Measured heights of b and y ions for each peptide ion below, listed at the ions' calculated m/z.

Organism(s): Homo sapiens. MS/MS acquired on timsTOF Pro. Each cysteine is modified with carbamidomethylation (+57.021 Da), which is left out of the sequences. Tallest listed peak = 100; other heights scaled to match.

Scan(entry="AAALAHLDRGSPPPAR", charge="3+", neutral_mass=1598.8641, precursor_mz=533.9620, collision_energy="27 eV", mz_values=[341.188, 460.259, 488.770, 537.314, 624.346, 629.339, 919.511, 976.532], intensity_values=[64, 61, 100, 80, 50, 51, 48, 99], ion=["y7^2", "b9^2", "b10^2", "y5", "y6", "b13^2", "b9", "b10"])

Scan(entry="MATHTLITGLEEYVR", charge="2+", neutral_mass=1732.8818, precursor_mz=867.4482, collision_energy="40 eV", mz_values=[437.251, 441.191, 542.239, 566.293, 655.323, 695.336, 768.407, 808.420, 865.441, 869.455, 926.476, 966.489, 1039.560, 1079.573, 1192.657, 1293.705], intensity_values=[50, 100, 46, 46, 76, 76, 66, 37, 34, 84, 37, 72, 37, 35, 35, 49], ion=["y3", "b4", "b5", "y4", "b6", "y5", "b7", "y6", "y7", "b8", "b9", "y8", "b10", "y9", "y10", "y11"])

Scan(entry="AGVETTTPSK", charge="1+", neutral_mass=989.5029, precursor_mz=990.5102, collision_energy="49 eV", mz_values=[234.145, 331.198, 357.177, 432.245, 533.293, 559.272, 634.341, 660.320, 763.383, 844.405], intensity_values=[46, 76, 73, 61, 81, 45, 44, 48, 48, 100], ion=["y2", "y3", "b4", "y4", "y5", "b6", "y6", "b7", "y7", "b9"])

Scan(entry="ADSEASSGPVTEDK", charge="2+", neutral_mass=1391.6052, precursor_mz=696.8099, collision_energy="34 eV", mz_values=[403.146, 492.230, 648.247, 688.351, 745.373, 832.405, 919.437, 990.474], intensity_values=[73, 65, 81, 100, 74, 27, 45, 48], ion=["b4", "y4", "b7", "y6", "y7", "y8", "y9", "y10"])

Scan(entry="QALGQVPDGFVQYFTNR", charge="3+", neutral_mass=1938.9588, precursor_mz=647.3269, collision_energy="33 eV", mz_values=[390.210, 537.278, 597.336, 700.341, 809.415, 814.397, 828.400, 866.437, 927.468, 1013.505, 1074.537, 1131.558, 1246.585], intensity_values=[83, 91, 42, 76, 83, 66, 100, 41, 56, 48, 31, 56, 29], ion=["y3", "y4", "b6", "y5", "b8", "y14^2", "y6", "b9", "y7", "b10", "y8", "y9", "y10"])

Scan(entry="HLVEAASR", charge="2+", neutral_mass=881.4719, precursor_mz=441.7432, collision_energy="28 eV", mz_values=[251.150, 333.188, 404.225, 479.261, 533.268, 550.298, 632.336, 745.420], intensity_values=[87, 76, 69, 49, 66, 84, 100, 67], ion=["b2", "y3", "y4", "b4", "y5", "b5", "y6", "y7"])

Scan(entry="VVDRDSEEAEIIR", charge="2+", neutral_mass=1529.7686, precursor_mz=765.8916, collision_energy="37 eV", mz_values=[401.287, 585.299, 601.367, 730.409, 801.374, 859.452, 930.416, 946.484, 1061.511, 1130.496], intensity_values=[28, 64, 6, 50, 31, 38, 39, 100, 35, 43], ion=["y3", "b5", "y5", "y6", "b7", "y7", "b8", "y8", "y9", "b10"])

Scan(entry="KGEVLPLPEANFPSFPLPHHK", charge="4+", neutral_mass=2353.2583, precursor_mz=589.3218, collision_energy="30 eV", mz_values=[284.172, 421.231, 518.283, 527.319, 530.290, 603.825, 624.372, 728.420, 737.456, 809.412, 875.489, 962.521, 963.551, 1059.573, 1148.631], intensity_values=[50, 61, 36, 100, 54, 42, 19, 51, 61, 62, 21, 25, 39, 47, 40], ion=["y2", "y3", "y4", "b5", "y9^2", "y10^2", "b6", "y6", "b7", "y14^2", "y7", "y8", "b9", "y9", "b11"])

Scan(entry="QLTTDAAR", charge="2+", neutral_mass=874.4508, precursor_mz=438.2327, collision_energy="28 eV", mz_values=[317.193, 432.220, 533.268, 634.315, 747.400], intensity_values=[65, 100, 81, 97, 31], ion=["y3", "y4", "y5", "y6", "y7"])